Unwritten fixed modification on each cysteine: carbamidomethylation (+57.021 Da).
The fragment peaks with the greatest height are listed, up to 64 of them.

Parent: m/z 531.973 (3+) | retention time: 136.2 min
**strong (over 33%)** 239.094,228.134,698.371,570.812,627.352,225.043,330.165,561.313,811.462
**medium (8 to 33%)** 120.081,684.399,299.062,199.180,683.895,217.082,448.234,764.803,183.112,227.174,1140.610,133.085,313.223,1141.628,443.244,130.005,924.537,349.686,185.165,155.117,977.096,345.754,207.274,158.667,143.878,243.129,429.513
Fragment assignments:
199.180  internal LL-CO
217.082  internal SE
227.174  internal LL
228.134  b3
330.165  internal LSE
349.686  y5²⁺
443.244  internal LLSE
448.234  y3
561.313  y4
570.812  y9²⁺
627.352  y10²⁺
683.895  y11²⁺
684.399  y11²⁺ M+1
698.371  y5
811.462  y6
924.537  y7
1140.610  y9
Match: AGVLLSEILHLLCR 0.99
Modifications: only the fixed ones; Elemental formula: C71H124N20O19S; Theoretical neutral mass: 1592.9072 Da; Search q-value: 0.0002; From protein: Eukaryotic translation initiation factor 4 gamma 3 (Eif4g3, Q80XI3); Stretches of unproven order: A1-V3, S6-E7, L12-R14

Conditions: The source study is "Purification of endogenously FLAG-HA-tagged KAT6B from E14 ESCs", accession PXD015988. Species: Mus musculus. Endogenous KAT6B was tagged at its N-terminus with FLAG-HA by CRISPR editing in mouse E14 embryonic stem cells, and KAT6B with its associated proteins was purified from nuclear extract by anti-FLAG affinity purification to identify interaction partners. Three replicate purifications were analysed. Sample details: strain: E14 embryonic stem cells; material: nuclear extract; genotype: endogenous N-terminal FLAG-HA-tagged Kat6b; treatment: FLAG affinity purification, bait KAT6B; extract: anti-FLAG pull-down eluate, in-gel trypsin digest. The peptides result from digestion with trypsin. Acquisition: HCD on Orbitrap Fusion Lumos.